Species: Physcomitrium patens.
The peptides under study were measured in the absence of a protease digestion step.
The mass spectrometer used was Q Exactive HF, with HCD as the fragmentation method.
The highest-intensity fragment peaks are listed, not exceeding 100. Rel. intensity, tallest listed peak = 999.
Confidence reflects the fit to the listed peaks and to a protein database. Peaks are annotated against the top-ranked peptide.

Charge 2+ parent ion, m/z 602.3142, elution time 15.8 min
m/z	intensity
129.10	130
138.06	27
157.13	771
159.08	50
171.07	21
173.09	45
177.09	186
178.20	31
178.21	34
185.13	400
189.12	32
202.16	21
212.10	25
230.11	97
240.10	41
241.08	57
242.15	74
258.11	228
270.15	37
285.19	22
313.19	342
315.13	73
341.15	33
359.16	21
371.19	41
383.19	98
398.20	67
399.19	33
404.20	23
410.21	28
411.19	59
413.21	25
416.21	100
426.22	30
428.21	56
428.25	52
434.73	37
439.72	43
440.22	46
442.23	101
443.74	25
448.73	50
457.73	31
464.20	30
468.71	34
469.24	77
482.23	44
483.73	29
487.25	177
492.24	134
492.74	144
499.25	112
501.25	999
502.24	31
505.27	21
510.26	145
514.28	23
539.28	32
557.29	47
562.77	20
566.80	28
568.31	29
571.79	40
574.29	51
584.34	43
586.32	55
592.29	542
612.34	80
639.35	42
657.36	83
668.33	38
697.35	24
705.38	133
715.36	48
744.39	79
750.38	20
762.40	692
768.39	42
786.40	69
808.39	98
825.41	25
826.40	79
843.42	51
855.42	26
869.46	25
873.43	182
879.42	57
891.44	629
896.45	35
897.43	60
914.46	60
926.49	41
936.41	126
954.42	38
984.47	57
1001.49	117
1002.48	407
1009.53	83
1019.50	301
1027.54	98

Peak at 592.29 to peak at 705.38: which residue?
Spacing 113.09 -> leucine or isoleucine (L/I), residue mass 113.08.

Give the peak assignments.
| m/z | ion |
|---|---|
| 157.13 | a2 |
| 159.08 | y2-H2O |
| 173.09 | TA internal |
| 177.09 | y2 |
| 185.13 | b2 |
| 212.10 | GTA-H2O internal |
| 230.11 | GTA internal |
| 240.10 | QE-H2O internal |
| 242.15 | IQ internal |
| 258.11 | QE internal |
| 285.19 | a3 |
| 313.19 | b3 |
| 315.13 | QEG internal |
| 359.16 | EGTA internal |
| 371.19 | IQE internal |
| 416.21 | KEGT internal |
| 428.21 | IQEG internal |
| 428.25 | EGIK internal |
| 442.23 | b4 |
| 464.20 | y5 |
| 482.23 | b5-NH3 |
| 499.25 | b5 |
| 501.25 | y10-H2O 2+ |
| 505.27 | b10-H2O 2+ |
| 510.26 | y10 2+ |
| 514.28 | b10 2+ |
| 566.80 | y11 2+ |
| 574.29 | y6-H2O |
| 584.34 | a6 |
| 592.29 | y6 |
| 612.34 | b6 |
| 705.38 | y7 |
| 744.39 | y8-H2O |
| 762.40 | y8 |
| 873.43 | y9-H2O |
| 891.44 | y9 |
| 926.49 | b9 |
| 1001.49 | y10-H2O |
| 1002.48 | y10-NH3 |
| 1009.53 | b10-H2O |
| 1019.50 | y10 |
| 1027.54 | b10 |

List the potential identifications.
AIQEGIKEGTAS, 0.99

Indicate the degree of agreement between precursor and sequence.
The m/z calculates to 602.3144, so the error is -0.4 ppm.

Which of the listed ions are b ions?
b2, b3, b4, b5, b6, b9 and b10.